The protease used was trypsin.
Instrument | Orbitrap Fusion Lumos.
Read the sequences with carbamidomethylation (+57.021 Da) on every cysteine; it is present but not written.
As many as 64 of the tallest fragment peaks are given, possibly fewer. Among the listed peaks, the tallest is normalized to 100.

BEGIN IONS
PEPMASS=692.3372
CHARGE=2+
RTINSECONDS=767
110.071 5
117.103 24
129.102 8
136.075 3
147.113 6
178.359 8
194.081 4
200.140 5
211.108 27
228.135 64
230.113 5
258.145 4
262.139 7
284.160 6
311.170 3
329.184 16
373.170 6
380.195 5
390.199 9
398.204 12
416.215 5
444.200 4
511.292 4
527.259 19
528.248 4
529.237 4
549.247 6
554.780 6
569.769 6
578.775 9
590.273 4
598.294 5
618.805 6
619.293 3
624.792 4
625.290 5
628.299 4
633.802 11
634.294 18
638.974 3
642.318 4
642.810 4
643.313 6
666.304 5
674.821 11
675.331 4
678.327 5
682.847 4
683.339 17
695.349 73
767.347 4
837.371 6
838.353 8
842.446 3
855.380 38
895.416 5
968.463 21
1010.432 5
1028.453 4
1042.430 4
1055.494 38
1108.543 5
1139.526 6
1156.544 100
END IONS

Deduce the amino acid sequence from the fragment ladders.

From precursor m/z 692.3372 and charge 2+, the neutral mass comes to 1382.660 Da.

The y ladder begins at 19.018 (water plus a proton) and is read from the C-terminus:
y1 147.113: +128.095 = K
y2 262.139: +115.026 = D
y3 390.199: +128.060 = Q
y4 527.259: +137.060 = H
y5 598.294: +71.035 = A
y6 695.349: +97.055 = P
y7 855.380: +160.031 = C(+57.02)
y8 968.463: +113.083 = L/I
y9 1055.494: +87.031 = S
y10 1156.544: +101.050 = T
Gap from the last y ion to MH+: 227.12 = a gap that fits A + R, or L/I + N, or Q + V (order open)

b series, N-terminal residue first, counted from a proton (1.007):
b2 228.135: +227.128 = a gap that fits A + R, or L/I + N, or Q + V (order open)
b3 329.184: +101.049 = T
b4 416.215: +87.031 = S

Together the steps give <227.128>TSLCPAHQDK, with each open stretch written as its mass. Read L as L or I.

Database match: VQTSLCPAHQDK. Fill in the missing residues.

VQ weighs 227.127, for the gap of 227.128.
Calculated mass 1382.661 Da; observed 1382.660 Da.

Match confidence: very high
Labelled peaks: immonium H (110.071), y(1)-H2O (129.102), y(1) (147.113), a(2) (200.140), b(2)-NH3 (211.108), b(2) (228.135), internal QT (230.113), y(2) (262.139), b(3)-H2O (311.170), b(3) (329.184), y(3)-NH3 (373.170), y(3) (390.199), b(4)-H2O (398.204), b(4) (416.215), b(5)-H2O (511.292), y(4) (527.259), y(9)++ (528.248), internal PAHQD (549.247), y(10)-H2O++ (569.769), y(10)++ (578.775), y(5) (598.294), b(11)++ (619.293), y(11)-H2O++ (633.802), y(11)-NH3++ (634.294), y(11)++ (642.810), y(11)++ isotope (643.313), y(6)-NH3 (678.327), precursor-H2O++ (683.339), y(6) (695.349), y(7)-H2O (837.371), y(7)-NH3 (838.353), y(7) (855.380), y(8) (968.463), y(9) (1055.494), y(10)-NH3 (1139.526), y(10) (1156.544)